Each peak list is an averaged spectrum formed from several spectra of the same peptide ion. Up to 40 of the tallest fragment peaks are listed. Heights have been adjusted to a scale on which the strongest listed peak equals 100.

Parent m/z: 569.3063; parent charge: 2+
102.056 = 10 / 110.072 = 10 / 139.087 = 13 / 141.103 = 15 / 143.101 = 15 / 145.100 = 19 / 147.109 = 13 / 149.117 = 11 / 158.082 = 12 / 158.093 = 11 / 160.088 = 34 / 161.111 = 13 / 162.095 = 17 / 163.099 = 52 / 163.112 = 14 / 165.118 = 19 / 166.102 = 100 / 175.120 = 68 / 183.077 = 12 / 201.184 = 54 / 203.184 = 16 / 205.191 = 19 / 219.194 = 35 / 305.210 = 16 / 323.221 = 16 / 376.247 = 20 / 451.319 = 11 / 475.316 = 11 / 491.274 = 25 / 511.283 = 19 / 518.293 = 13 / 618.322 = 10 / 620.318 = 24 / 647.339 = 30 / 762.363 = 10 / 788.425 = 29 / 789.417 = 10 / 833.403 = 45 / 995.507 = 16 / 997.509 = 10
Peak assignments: y1+ at 175.120 | y4+ at 518.293 | y5+ at 647.339 | y6+ at 762.363 | b1+ at 376.247 | b2+ at 491.274 | b3+ at 620.318 | y1-NH3+ at 158.093 | immonium E at 102.056 | cleaved tag at 305.210
ID: [iTRAQ8plex]-ADELTER - confident
Matched intensity: 25%; Cleavages seen: 4 of 6; From protein: Shikimate dehydrogenase (NADP(+)) (aroE, P15770); Taxon: Escherichia coli; Residues whose order the peaks leave open: L4-E6

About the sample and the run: The sample under study is from Escherichia coli. Peptide fragmentation: HCD.